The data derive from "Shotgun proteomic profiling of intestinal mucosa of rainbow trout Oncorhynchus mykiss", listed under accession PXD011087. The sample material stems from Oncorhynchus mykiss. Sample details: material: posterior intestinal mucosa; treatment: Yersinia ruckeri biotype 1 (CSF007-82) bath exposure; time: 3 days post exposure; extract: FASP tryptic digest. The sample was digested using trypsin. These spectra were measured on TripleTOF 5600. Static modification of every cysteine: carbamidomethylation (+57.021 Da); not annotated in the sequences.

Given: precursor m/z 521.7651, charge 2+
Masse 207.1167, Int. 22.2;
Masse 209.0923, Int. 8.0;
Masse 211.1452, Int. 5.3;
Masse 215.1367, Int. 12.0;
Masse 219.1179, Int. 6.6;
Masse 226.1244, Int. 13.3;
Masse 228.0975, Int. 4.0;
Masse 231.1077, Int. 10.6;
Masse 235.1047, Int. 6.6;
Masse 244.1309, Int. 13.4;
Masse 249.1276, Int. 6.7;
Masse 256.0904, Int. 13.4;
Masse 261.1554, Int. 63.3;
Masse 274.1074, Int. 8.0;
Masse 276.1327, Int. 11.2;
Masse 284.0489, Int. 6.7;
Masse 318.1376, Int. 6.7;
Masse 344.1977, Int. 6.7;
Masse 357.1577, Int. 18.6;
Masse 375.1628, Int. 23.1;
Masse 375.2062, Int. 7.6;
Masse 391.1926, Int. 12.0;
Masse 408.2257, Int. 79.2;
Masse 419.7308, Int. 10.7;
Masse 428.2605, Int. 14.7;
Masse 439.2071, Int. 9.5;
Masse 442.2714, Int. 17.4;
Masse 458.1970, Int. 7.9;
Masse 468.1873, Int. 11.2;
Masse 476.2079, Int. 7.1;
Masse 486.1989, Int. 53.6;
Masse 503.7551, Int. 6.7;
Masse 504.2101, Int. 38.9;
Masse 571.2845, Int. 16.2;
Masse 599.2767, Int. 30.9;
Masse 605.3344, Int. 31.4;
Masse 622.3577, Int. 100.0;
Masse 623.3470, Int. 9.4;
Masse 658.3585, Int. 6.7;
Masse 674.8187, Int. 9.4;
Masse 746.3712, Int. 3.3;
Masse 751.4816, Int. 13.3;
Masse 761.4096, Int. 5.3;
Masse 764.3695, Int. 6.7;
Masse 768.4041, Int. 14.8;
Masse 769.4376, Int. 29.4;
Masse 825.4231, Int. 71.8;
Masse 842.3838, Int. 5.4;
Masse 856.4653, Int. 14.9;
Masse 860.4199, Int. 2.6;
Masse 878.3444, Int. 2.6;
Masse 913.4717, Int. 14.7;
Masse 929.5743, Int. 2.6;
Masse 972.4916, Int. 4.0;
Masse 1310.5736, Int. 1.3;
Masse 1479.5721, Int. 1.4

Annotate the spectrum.
| m/z | ion |
|---|---|
| 261.1554 | y2 |
| 408.2257 | y3 |
| 622.3577 | y5 |
| 769.4376 | y6 |
| 856.4653 | y7 |
| 913.4717 | y8 |
| 274.1074 | b3 |
| 244.1309 | y2-17 |
| 391.1926 | y3-17 |
| 605.3344 | y5-17 |
| 419.7308 | y7-18^2 |
| 256.0904 | b3-18 |
| 504.2101 | b5-18 |
| 764.3695 | b7-18 |
| 375.2062 | LFN internal |

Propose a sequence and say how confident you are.
  EGSFTLFNK (99%)

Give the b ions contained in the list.
b3.

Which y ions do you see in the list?
y2, y3, y5, y6, y7 and y8.

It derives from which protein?
Hemopexin (hpxa, A0A8C7LH87), residues 396 to 404; number of other genes with the same peptide: 2.

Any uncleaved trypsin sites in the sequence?
No, none.